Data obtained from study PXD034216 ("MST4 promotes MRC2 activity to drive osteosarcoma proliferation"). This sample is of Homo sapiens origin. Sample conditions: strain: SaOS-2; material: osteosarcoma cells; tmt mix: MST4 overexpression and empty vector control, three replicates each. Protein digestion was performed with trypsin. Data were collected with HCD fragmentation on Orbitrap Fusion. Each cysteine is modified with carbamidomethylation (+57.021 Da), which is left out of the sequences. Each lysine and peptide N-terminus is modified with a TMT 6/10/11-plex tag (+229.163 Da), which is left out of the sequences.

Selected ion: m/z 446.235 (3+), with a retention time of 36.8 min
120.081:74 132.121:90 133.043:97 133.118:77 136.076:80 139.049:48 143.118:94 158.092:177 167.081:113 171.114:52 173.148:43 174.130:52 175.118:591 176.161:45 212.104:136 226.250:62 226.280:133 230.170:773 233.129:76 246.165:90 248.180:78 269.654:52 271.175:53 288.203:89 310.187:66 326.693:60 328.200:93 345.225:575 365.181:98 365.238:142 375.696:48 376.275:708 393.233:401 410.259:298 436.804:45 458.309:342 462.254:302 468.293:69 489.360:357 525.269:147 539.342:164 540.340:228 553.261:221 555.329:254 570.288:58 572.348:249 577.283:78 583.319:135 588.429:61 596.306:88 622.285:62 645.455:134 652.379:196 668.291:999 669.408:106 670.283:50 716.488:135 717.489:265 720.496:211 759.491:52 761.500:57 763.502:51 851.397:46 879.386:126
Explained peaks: 133.043: C(cam) immonium; 136.076: Y immonium; 143.118: internal LG-28; 158.092: y1-17; 171.114: internal LG; 175.118: y1; 212.104: internal PN; 230.170: tag ion; 271.175: y2-17; 288.203: y2; 326.693: y6-17(2+); 328.200: y3-17; 345.225: y3; 365.238: a1; 393.233: b1; 458.309: y4; 525.269: a2; 553.261: b2; 555.329: y5-17; 572.348: y5; 652.379: y6-17; 668.291: b3; 669.408: y6; 851.397: a5; 879.386: b5
Possible peptides:
1. YCDPNLGLR (prob. 99%)
Calculated monoisotopic mass: 1335.6808 Da
Matched intensity: 56%
Cleavages seen: 8 of 8
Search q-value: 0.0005
Residues whose order the peaks leave open: none